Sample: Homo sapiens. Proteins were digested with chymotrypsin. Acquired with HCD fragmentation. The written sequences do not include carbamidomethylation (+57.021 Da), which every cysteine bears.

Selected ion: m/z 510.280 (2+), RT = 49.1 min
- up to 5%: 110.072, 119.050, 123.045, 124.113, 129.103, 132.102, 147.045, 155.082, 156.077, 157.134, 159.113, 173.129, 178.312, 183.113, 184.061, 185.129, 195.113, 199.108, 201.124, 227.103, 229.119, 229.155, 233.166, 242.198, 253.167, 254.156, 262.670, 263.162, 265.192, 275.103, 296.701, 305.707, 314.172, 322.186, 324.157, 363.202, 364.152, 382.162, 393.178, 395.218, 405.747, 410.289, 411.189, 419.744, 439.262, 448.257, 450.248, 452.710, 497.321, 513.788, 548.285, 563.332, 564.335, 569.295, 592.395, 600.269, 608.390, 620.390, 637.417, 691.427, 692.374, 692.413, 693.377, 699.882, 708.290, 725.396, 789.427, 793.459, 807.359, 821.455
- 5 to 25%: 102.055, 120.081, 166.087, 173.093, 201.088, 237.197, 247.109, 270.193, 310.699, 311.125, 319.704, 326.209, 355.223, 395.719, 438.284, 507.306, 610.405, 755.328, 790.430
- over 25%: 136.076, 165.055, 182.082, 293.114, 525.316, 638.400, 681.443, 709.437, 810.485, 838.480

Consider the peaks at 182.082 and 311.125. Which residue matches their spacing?
A gap of 129.043 fits glutamate (E), residue mass 129.043.

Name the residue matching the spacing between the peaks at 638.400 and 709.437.
Observed 71.037, residue mass 71.037, matched to alanine (A).

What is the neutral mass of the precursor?
It comes to 1018.545 Da, via (m/z − 1.00728) × 2.

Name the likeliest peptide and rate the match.
#1 RLPASLAEY: near certain, 99%

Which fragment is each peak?
y1 (182.082), y2 (311.125), y3 (382.162), b2 (270.193), b4 (438.284), b5 (525.316), b5(2+) (263.162), b6 (638.400), b6(2+) (319.704), b7 (709.437), b7(2+) (355.223), b8 (838.480), b8(2+) (419.744), y2-H2O (293.114), y3-H2O (364.152), b2-NH3 (253.167), b5-H2O (507.306), b5-H2O(2+) (254.156), b6-H2O (620.390), b6-H2O(2+) (310.699), b7-H2O (691.427), b7-NH3 (692.413), b8-NH3 (821.455), a2 (242.198), a4 (410.289), a5 (497.321), a6 (610.405), a7 (681.443), a8 (810.485), internal-LA-CO (157.134), internal-AE-CO (173.093), internal-SL-CO (173.129), internal-SL-H2O (183.113), internal-LA (185.129), internal-AE (201.088), internal-SL (201.124), internal-LAE (314.172), internal-PASLAE (569.295), imm(E) (102.055), imm(Y) (136.076)

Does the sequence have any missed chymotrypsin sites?
1 (after L6).

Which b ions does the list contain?
b2, b4, b5, b6, b7 and b8.